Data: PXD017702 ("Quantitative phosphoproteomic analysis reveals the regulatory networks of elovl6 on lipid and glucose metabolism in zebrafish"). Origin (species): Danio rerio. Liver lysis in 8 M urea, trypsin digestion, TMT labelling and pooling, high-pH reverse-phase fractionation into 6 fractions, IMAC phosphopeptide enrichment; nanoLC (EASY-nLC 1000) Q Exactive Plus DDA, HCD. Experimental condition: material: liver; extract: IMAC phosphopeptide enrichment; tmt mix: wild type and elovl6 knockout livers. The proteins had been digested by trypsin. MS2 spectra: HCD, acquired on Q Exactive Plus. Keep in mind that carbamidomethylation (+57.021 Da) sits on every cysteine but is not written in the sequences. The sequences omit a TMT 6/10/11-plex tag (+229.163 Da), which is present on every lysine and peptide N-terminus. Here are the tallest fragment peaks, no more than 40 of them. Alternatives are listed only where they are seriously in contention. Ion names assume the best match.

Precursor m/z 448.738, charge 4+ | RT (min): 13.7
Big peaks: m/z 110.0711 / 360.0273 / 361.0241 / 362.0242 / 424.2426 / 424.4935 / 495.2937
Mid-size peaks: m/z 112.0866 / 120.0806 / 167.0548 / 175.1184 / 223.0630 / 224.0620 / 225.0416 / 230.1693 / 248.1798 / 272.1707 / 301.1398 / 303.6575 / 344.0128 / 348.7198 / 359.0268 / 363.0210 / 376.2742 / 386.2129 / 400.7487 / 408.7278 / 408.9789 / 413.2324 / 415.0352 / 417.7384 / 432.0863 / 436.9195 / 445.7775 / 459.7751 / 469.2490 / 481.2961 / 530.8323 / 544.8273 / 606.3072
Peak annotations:
110.0711: imm(H)
112.0866: imm(R-NH3)
175.1184: y(1)
230.1693: cleaved tag
303.6575: y(5)-H3PO4++
386.2129: y(3)
424.2426: p-H3PO4++++
424.4935: p-H3PO4++++ iso1
459.7751: b(6)++
469.2490: y(4)-H3PO4
495.2937: b(7)++
544.8273: b(8)++
606.3072: y(5)-H3PO4
Rank 1: LARPNHAVHT[+79.9663]PNR
Match confidence: very strong
Other possibilities: -
Modifications: phosphorylation on T10
Chemical formula: C71[13C]4H124N26[15N]O22P
Monoisotopic mass: 1790.9256 Da
Intensity explained: 42%
Bonds covered: 5 of 12
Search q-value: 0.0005
Protein match: Nuclear envelope pore membrane protein POM 121 (pom121, F1R543)
Organism: Danio rerio
Residues whose order the peaks leave open: L1-H6, H9-T10, P11-N12